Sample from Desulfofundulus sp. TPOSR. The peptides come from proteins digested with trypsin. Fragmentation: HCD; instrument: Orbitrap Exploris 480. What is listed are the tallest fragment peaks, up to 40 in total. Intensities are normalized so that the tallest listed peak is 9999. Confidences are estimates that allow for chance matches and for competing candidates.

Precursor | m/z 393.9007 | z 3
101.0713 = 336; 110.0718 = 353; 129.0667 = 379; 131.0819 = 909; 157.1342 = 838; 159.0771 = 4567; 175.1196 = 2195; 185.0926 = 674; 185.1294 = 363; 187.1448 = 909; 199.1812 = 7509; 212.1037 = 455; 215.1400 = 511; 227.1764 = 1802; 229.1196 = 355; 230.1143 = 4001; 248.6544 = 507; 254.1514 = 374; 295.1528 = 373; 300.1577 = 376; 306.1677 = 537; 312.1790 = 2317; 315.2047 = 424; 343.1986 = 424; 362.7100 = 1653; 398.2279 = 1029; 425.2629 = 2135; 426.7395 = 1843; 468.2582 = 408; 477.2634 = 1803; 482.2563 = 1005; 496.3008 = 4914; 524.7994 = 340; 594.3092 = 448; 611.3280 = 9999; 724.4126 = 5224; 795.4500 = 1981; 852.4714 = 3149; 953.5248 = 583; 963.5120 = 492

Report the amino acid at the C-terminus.
It is arginine (R).

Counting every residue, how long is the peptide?
Length: 11 residues.

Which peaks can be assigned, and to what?
int. GA-CO (101.0713); imm H (110.0718); int. GA (129.0667); int. TG-CO (131.0819); int. AL-CO (157.1342); int. TG (159.0771); y1 (175.1196); int. AL (185.1294); int. LT-CO (187.1448); a2 (199.1812); int. TGA-H2O (212.1037); int. LT (215.1400); b2 (227.1764); int. LD (229.1196); int. TGA (230.1143); y4²⁺ (248.6544); y2-NH3 (295.1528); int. ALD (300.1577); y5²⁺ (306.1677); y2 (312.1790); int. LTGA (343.1986); y6²⁺ (362.7100); y7²⁺ (398.2279); y3 (425.2629); y8²⁺ (426.7395); y9-H2O²⁺ (468.2582); y9²⁺ (477.2634); y4 (496.3008); y10-H2O²⁺ (524.7994); y5 (611.3280); y6 (724.4126); y7 (795.4500); y8 (852.4714); y9 (953.5248)

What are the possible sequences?
LLTGALDALHR
Confidence: secure, 99%

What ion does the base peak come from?
The annotation at m/z 611.3280 is y5, which stands for the last 5 residues (DALHR), charge 1+.

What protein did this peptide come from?
6,7-dimethyl-8-ribityllumazine synthase (ribH, A0A6N7IVU4, Desulfofundulus thermobenzoicus), residues 31 to 41; number of other genes with the same peptide: 1.